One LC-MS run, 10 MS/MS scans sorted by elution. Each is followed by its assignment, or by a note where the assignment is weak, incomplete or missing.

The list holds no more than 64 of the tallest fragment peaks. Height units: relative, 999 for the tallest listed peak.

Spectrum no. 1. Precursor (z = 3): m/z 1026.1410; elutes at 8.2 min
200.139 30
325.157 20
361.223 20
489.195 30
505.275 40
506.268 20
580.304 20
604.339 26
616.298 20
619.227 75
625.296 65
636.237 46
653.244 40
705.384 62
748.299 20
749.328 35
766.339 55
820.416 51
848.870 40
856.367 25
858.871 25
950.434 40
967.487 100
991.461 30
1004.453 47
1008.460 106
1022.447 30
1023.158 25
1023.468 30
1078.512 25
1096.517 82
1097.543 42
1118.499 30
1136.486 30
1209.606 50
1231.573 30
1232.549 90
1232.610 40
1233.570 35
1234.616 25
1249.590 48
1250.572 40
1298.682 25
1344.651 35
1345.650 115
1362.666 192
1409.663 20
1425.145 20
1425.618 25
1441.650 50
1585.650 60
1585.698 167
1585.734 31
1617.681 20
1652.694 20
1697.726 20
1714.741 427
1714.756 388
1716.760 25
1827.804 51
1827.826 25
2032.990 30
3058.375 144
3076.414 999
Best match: QVDYM(ox)IQQNLIPC(gsh)IEFDTVGSVSR
Conf.: 90%
Also possible: none found
Fragment ions:
ion	m/z
a2	200.139
b3-18	325.157
y3	361.223
b4-17	489.195
y5	505.275
y6	604.339
b5-17	636.237
y7	705.384
b6-17	749.328
b6	766.339
y8	820.416
y13-18^2	848.870
y22^3	950.434
y9	967.487
b8-18	1004.453
b8	1022.447
y10-18	1078.512
y10	1096.517
b9-18	1118.499
b9	1136.486
y11	1209.606
b10-18	1231.573
b10-17	1232.549
b10	1249.590
b11-18	1344.651
b11-17	1345.650
b11	1362.666
y22^2	1425.145
y12	1617.681
y13-17	1697.726
y13	1714.741
y14	1827.826
prec	3076.414

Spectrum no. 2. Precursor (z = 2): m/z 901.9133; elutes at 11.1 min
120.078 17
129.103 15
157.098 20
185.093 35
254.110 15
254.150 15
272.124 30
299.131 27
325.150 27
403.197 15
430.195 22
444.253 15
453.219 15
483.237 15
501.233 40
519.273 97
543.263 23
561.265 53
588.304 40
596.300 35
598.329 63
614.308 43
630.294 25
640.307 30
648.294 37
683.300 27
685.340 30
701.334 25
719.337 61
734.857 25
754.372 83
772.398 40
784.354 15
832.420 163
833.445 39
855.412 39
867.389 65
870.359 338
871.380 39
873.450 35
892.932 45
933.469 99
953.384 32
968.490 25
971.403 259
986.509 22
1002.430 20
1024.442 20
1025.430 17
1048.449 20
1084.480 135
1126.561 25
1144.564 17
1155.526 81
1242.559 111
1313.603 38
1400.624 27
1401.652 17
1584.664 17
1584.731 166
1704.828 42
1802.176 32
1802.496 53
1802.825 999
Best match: AFPSSASAITPSS(ph)PTSSK
Conf.: 85%
Also possible: AFPSSASAITPS(ph)SPTSSK (prob. 10%)
The peaks do not settle the modification site.
Fragment ions (first sequence):
ion	m/z
y1-18	129.103
int(PS-28)	157.098
int(PS)	185.093
int(PSS-18)	254.110
int(PSS)	272.124
b4	403.197
int(PSSAS)	430.195
y5	519.273
b6-18	543.263
b6	561.265
y6-98	588.304
b7-18	630.294
b7	648.294
b8-18	701.334
b8	719.337
y16-17^2	784.354
b9	832.420
y8	870.359
b10	933.469
y9-18	953.384
y9	971.403
y10-98	986.509
y10	1084.480
y12-98	1144.564
y11	1155.526
y12	1242.559
y13	1313.603
y14	1400.624
y16	1584.731
prec	1802.825

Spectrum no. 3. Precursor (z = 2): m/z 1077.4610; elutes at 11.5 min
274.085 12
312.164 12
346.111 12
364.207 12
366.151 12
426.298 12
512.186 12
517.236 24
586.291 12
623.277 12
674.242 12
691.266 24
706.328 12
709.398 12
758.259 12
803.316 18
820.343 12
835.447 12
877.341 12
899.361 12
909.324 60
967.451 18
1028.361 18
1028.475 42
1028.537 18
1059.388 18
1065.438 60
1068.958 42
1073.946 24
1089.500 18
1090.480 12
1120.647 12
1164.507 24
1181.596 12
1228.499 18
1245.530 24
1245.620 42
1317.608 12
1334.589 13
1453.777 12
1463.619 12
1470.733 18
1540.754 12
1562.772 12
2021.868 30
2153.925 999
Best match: NGGSEM(ox)VEGLVRPQS(ph)PSAEN
Conf.: 85%
Also possible: none found
Fragment ions:
ion	m/z
b7-17	674.242
b7	691.266
b9	877.341
y8	909.324
y9-98	967.451
prec-98^2	1028.475
y9	1065.438
prec-17^2	1068.958
b11	1089.500
y10	1164.507
b12-64	1181.596
y12-17	1317.608
y12	1334.589
b19	2021.868
prec	2153.925

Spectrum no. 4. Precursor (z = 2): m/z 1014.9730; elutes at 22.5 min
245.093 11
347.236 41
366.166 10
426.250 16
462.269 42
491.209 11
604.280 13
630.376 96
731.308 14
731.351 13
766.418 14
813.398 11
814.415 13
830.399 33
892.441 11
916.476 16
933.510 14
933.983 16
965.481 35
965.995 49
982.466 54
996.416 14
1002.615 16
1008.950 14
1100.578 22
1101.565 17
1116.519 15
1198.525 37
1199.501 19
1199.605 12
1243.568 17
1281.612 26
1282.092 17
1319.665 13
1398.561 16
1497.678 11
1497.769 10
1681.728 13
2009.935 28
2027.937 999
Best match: M(ox)PQGTSLVSAQS(ph)DPSVLSK isolated at M+1
Conf.: 35%
Also possible: none found
Fragment ions:
ion	m/z
b2	245.093
y3	347.236
y6	630.376
b7	731.351
y8-98	814.415
b8	830.399
y17^2	892.441
prec-98^2	965.481
prec-64^2	982.466
y11-98	1100.578
b11	1116.519
y11	1198.525
y12-98	1199.605
b13	1398.561
b16	1681.728
prec	2027.937

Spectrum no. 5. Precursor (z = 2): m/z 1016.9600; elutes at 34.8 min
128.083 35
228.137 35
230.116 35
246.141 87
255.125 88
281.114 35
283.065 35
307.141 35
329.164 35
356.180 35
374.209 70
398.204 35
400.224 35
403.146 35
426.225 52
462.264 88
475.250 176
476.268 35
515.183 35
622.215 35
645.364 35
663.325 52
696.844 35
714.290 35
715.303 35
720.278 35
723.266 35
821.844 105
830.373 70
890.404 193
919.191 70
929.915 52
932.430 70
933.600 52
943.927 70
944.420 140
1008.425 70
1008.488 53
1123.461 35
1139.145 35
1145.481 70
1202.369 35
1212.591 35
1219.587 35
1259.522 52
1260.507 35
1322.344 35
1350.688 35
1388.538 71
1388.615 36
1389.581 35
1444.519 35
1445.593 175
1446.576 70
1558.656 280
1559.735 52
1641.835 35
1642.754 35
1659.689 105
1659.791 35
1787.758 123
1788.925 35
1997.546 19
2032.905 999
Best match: DATEVTHEDFNEGITQVQ
Conf.: 65%
Also possible: none found
Fragment ions:
ion	m/z
y2-18	228.137
y2	246.141
y3	374.209
y4	475.250
y6	645.364
b13-18^2	714.290
b15-17^2	821.844
b15^2	830.373
b17^2	943.927
prec-17^2	1008.425
b10	1145.481
b11	1259.522
b12	1388.538
b13	1445.593
b14	1558.656
b15	1659.689
b16	1787.758
prec	2032.905

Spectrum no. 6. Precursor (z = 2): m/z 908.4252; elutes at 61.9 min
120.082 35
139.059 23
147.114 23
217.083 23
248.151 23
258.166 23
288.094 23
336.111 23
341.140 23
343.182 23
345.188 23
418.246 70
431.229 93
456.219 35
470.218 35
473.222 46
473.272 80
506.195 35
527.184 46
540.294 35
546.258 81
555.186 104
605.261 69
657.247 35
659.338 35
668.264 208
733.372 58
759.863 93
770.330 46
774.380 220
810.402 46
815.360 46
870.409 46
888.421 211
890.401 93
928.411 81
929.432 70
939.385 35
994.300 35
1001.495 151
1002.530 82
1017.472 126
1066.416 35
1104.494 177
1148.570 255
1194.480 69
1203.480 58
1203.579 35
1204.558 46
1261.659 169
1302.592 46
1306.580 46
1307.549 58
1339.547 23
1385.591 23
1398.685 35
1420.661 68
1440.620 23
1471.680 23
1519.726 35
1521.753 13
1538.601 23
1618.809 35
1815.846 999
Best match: GKM(ox)C(triox)ALFINDLDAGAGR
Conf.: 80%
Also possible: none found
Fragment ions:
ion	m/z
imm F	120.082
y5	431.229
y6	546.258
b5	555.186
y7	659.338
b6	668.264
y8	774.380
y9-18	870.409
y9	888.421
b8	928.411
y10	1001.495
y11	1148.570
y12	1261.659
b12	1385.591

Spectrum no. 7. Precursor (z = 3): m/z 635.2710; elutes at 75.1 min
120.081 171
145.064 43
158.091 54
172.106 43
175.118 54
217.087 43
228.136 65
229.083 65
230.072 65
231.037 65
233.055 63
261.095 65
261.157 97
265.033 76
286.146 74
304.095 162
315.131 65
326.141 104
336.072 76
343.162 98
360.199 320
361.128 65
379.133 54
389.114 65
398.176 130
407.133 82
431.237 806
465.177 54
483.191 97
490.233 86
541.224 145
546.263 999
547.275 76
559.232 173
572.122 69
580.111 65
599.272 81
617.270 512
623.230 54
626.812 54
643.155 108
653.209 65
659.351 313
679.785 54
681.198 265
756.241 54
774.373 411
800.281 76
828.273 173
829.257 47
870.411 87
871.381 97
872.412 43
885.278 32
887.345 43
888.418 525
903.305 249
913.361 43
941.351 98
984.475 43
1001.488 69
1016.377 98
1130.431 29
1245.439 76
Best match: M(ox)C(gsh)SLFINDLDAGAGR
Conf.: 90%
Also possible: none found
Fragment ions:
ion	m/z
imm F	120.081
y1-17	158.091
y1	175.118
int(IN)	228.136
int(DAGA)	315.131
int(IND)	343.162
y4	360.199
y5	431.237
int(FIND)	490.233
y6	546.263
b3	643.155
y7	659.351
b4	756.241
y8	774.373
y9-18	870.411
y9-17	871.381
y9	888.418
b5	903.305
y10-17	984.475
y10	1001.488
b6	1016.377
b7	1130.431

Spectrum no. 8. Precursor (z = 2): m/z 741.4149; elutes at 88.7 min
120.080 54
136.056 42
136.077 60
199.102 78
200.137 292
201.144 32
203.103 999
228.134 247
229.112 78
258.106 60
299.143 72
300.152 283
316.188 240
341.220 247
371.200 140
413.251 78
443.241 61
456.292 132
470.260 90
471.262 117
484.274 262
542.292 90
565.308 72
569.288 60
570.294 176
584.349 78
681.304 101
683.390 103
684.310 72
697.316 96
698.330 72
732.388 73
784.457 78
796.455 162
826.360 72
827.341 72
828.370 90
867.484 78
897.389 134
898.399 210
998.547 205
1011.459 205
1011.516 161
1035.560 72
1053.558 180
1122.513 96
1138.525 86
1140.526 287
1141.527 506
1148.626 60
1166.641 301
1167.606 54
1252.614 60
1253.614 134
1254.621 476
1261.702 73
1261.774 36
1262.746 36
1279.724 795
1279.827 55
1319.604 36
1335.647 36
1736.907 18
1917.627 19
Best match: LDALAPTSAGGVLLPS
Conf.: 80%
Also possible: none found
Fragment ions:
ion	m/z
y2	203.103
b3	300.152
y3	316.188
b5	484.274
y11	998.547
b12-18	1035.560
b12	1053.558
b13-18	1148.626
b13	1166.641
b14-18	1261.702
b14	1279.724

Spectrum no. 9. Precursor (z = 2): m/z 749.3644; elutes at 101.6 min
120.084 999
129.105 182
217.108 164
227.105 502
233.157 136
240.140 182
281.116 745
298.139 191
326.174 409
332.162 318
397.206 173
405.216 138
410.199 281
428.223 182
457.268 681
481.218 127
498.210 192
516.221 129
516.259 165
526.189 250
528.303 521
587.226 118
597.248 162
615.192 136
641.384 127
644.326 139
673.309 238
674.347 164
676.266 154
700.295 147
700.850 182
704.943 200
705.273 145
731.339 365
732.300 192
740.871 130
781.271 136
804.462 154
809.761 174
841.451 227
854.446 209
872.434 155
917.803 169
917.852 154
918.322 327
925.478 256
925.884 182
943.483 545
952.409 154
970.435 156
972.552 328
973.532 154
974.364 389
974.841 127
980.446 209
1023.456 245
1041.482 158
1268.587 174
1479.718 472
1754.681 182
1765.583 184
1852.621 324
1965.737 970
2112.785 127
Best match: STVGT(ph)PAYIAPEVL
Conf.: 50%
Also possible: ST(ph)VGTPAYIAPEVL (prob. 15%); S(ph)TVGTPAYIAPEVL (prob. 5%)
The peaks do not settle the modification site.
Fragment ions (first sequence):
ion	m/z
int(PEV)	326.174
int(PAY)	332.162
b5-98	428.223
y4	457.268
b5	526.189
y5	528.303
y6	641.384
b7-18	676.266
prec-17^2	740.871
y7	804.462
b9-98	872.434
b10-98	943.483
b9-18	952.409
b9	970.435
y9	972.552
b10-18	1023.456
b10	1041.482

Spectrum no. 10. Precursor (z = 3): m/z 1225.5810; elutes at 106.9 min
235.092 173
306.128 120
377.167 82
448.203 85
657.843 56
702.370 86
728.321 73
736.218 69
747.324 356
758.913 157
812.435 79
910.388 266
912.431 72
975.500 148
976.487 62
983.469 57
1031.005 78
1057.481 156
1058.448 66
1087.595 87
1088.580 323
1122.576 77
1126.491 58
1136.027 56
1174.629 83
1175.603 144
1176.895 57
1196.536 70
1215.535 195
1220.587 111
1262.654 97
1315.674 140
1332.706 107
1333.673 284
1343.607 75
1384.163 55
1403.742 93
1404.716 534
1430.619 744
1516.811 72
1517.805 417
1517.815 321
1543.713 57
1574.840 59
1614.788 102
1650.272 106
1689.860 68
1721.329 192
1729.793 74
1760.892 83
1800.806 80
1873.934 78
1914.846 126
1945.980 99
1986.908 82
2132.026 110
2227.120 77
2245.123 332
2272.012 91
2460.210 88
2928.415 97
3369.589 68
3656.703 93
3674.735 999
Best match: RVQLADQ(deam)YLSSAALGDANADAISQGTFYGGGQAAASE
Conf.: 50%
Also possible: RVQ(deam)LADQYLSSAALGDANADAISQGTFYGGGQAAASE (prob. 45%)
The peaks do not settle the modification site.
Fragment ions (first sequence):
ion	m/z
y2	235.092
y3	306.128
y4	377.167
y5	448.203
y9	747.324
b7	812.435
y10	910.388
b8	975.500
b20^2	1031.005
b9	1088.580
b10	1175.603
y13	1215.535
b11	1262.654
b12-18	1315.674
b12	1333.673
y14	1343.607
b13	1404.716
y15	1430.619
b14	1517.805
y16	1543.713
b15	1574.840
b16	1689.860
y18	1729.793
b17	1760.892
y19	1800.806
y20	1914.846
b19	1945.980
b21	2132.026
b22-18	2227.120
b22	2245.123
b24	2460.210
b28	2928.415
b34	3369.589
prec	3674.735

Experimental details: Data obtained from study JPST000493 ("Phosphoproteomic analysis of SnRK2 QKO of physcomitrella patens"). The study looks for phosphoproteins that act downstream of SnRK2 protein kinases in abscisic acid (ABA) signalling in the moss Physcomitrella patens. Phosphoproteomes of a SnRK2 quadruple knockout mutant were measured by label-free LC-MS/MS, presumably alongside wild type. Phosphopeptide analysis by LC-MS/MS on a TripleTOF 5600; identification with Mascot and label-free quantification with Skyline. Conditions of this sample: organism: Physcomitrella patens. Peptides were produced with trypsin as the protease. Data acquired on TripleTOF 5600.